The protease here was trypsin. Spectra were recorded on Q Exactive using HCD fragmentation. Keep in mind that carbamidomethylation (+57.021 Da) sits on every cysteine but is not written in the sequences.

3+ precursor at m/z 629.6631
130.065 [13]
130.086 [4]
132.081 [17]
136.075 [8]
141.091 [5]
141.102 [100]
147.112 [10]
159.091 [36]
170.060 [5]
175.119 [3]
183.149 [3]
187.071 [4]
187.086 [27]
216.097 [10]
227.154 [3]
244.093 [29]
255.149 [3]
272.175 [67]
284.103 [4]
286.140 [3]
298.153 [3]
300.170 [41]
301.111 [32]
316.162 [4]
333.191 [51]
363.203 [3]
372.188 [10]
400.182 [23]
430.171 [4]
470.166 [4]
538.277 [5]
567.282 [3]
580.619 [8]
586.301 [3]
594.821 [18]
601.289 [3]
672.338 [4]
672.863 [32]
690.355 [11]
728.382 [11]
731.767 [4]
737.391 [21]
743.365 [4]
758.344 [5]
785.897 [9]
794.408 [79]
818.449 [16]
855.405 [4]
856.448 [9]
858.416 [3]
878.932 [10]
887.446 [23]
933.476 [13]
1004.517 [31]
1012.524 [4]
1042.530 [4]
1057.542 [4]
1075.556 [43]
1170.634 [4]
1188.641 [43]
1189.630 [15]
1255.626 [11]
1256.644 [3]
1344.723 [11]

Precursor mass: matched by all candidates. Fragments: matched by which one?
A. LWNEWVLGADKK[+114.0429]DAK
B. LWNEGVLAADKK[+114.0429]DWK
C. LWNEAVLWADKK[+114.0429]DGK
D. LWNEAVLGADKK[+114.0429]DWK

The answer is B.

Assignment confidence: confident
Peaks accounted for: y13++ at 794.408 | a2 at 272.175 | y2 at 333.191 | y9 at 1188.641 | y8 at 1075.556 | b2 at 300.170 | W immonium at 159.091 | y11++ at 672.863 | int(NEG) at 301.111 | y7 at 1004.517 | int(NE) at 244.093 | int(NEGV) at 400.182 | y14++ at 887.446 | y12++ at 737.391 | y9++ at 594.821 | y5 at 818.449 | y6 at 933.476 | y4 at 690.355 | y11 at 1344.723 | y12-H2O++ at 728.382 | y14-NH3++ at 878.932 | y3-NH3++ at 216.097 | y1 at 147.112 | y13-NH3++ at 785.897 | y8++ at 538.277 | y1-NH3 at 130.086 | int(EG) at 187.071 | y2-NH3 at 316.162 | y9-H2O at 1170.634 | y8-H2O at 1057.542 | y4-H2O at 672.338 | int(WNE) at 430.171 | int(EGV) at 286.140 | int(DKK[+114.0429]D) at 601.289